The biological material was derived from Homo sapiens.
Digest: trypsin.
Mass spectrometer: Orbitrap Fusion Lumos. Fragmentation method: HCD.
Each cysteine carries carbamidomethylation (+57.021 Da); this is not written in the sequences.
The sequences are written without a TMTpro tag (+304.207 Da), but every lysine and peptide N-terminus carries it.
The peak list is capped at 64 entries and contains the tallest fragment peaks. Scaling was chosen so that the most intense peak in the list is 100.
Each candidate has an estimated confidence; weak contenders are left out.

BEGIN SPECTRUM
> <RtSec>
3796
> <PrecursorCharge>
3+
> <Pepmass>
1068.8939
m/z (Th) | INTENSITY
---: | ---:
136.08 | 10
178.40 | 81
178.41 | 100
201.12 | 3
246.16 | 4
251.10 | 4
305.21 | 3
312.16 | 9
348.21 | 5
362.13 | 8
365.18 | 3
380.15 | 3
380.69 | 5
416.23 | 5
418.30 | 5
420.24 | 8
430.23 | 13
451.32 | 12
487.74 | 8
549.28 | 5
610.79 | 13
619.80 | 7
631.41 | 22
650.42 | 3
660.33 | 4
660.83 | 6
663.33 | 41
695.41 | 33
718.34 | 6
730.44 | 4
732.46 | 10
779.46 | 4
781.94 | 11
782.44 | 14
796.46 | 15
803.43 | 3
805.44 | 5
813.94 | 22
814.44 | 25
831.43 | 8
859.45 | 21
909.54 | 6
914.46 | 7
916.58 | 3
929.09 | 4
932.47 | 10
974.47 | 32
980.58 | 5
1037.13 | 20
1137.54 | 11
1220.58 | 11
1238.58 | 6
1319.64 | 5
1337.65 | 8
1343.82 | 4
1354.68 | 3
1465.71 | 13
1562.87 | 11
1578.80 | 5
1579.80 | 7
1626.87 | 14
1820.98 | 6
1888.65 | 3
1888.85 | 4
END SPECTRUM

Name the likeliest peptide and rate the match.
N[+0.9840]ENPVDYTVQIPPSTTYAITPM[+15.9949]K - almost certain, 98%

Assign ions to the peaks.
ion	m/z
y1	451.32
y3	695.41
y3 2+	348.21
y4	796.46
y5	909.54
y6	980.58
y12	1626.87
y12 2+	813.94
b1	420.24
b2	549.28
b3	663.33
b5	859.45
b6	974.47
b7	1137.54
b8	1238.58
b9	1337.65
b10	1465.71
b11	1578.80
y3-CH4SO	631.41
y4-CH4SO	732.46
y6-CH4SO	916.58
y12-CH4SO	1562.87
y12-CH4SO 2+	781.94
b8-H2O	1220.58
b9-H2O	1319.64
int PVD	312.16
int DYT-H2O	362.13
int DYT	380.15
Imm-Y	136.08
cleaved tag	305.21
y12-CH4SO 2+ isotope	782.44
y12 2+ isotope	814.44
b11 isotope	1579.80